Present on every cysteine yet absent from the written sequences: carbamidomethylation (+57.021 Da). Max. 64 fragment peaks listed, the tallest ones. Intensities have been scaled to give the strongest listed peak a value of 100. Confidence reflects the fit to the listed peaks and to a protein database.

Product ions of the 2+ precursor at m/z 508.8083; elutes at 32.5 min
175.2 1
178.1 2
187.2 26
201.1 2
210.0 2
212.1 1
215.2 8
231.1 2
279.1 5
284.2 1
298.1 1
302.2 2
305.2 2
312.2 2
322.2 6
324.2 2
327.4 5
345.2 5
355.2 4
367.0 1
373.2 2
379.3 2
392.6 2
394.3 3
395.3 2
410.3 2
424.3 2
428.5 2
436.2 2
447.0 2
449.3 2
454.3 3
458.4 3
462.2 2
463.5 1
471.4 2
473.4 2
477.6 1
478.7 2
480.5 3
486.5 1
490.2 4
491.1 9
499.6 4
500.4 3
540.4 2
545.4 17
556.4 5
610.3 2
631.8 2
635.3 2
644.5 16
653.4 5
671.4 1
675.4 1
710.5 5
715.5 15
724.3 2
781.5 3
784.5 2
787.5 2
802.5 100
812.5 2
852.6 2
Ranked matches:
- TLSAVSLGLR (near certain, 99%)
Modified residues: none | Elemental formula: C44H81N13O14 | Calculated mass: 1015.6026 Da | Precursor mass error: -0.5 ppm | Matched intensity: 58% | Backbone bonds with an ion: 4 of 9 | Order not fixed by the main ion series: T1-L2, S6-R10
Identified fragments: 187.2 -> a2, 215.2 -> b2, 355.2 -> b4-H2O, 373.2 -> b4, 454.3 -> b5-H2O, 545.4 -> y5, 644.5 -> y6, 715.5 -> y7, 784.5 -> y8-H2O, 802.5 -> y8

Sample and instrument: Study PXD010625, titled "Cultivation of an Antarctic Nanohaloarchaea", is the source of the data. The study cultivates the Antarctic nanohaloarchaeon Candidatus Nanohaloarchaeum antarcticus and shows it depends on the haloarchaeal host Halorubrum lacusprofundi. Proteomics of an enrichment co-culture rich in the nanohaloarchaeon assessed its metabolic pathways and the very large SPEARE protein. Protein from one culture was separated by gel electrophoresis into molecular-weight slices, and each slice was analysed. The sample: run type: fraction series; organism: Candidatus Nanohaloarchaeum antarcticus with Halorubrum lacusprofundi (enrichment co-culture); material: cells (whole cell protein extract); extract: SDS-PAGE gel slice, in-gel trypsin digest; fraction: gel slice 175-315 kDa. Enzymatic digestion was performed using trypsin. Measured on Orbitrap Fusion Lumos. Expect fragment mass errors of up to 0.5 m/z.